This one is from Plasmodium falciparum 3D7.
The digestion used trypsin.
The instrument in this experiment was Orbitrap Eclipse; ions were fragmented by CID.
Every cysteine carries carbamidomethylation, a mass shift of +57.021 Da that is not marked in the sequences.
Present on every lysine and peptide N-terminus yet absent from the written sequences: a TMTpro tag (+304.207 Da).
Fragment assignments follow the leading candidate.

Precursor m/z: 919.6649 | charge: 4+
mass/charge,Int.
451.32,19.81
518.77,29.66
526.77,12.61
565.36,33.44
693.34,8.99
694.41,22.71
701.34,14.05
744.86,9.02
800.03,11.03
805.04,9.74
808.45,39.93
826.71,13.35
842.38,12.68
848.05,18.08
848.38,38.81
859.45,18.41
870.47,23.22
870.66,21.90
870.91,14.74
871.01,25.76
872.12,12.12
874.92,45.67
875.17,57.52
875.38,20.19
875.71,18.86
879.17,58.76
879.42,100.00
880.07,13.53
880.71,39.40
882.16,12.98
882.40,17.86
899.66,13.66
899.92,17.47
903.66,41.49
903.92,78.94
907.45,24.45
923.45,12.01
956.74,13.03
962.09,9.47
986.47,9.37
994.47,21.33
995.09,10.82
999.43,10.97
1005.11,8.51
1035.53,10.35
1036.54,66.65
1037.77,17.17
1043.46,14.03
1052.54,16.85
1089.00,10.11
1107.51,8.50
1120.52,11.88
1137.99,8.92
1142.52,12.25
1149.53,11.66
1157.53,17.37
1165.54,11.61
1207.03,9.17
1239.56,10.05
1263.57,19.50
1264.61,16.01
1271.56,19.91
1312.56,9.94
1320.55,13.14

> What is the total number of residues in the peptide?
Its length is 26 residues.

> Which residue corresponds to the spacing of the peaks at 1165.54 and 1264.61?
Delta = 99.07; match: valine (V) (residue mass 99.07).

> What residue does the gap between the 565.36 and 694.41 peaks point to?
With a residue mass of 129.04, glutamate (E) matches the gap of 129.05.

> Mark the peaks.
451.32 is y1 +K, 565.36 is y2 +N, 694.41 is y3 +E, 808.45 is y4 +N, 1036.54 is y6 +PM, 518.77 is y6^2, 1137.99 is y16^2, 999.43 is y23^3, 923.45 is b5, 1165.54 is b8 +AGN, 1264.61 is b9 +V, 701.34 is b10^2 +H, 744.86 is b11^2 +S, 1320.55 is b20^2, 880.71 is b20^3, 956.74 is b22^3 +PM, 1037.77 is b24^3 +NE, 1089.00 is y16-H3PO4^2, 1157.53 is y17-H3PO4^2, 859.45 is b5-CH4SO, 1271.56 is b20-H3PO4^2, 903.66 is parent-CH4SO^4, 903.92 is parent-CH4SO^4 isotope

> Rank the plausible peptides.
#1 M[Oxidation]VEQDAGNVHSNNRDQNS[Phospho]NEPMNENK (0.95)
#2 M[Oxidation]VEQDAGNVHS[Phospho]NNRDQNSNEPMNENK (0.05)

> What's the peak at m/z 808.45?
The peak at m/z 808.45 is the ion y4, which here means the last 4 residues (NENK), charge 1+.

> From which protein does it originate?
Uncharacterized protein (PF3D7_1014900, Q8IJP6), residues 281 to 306.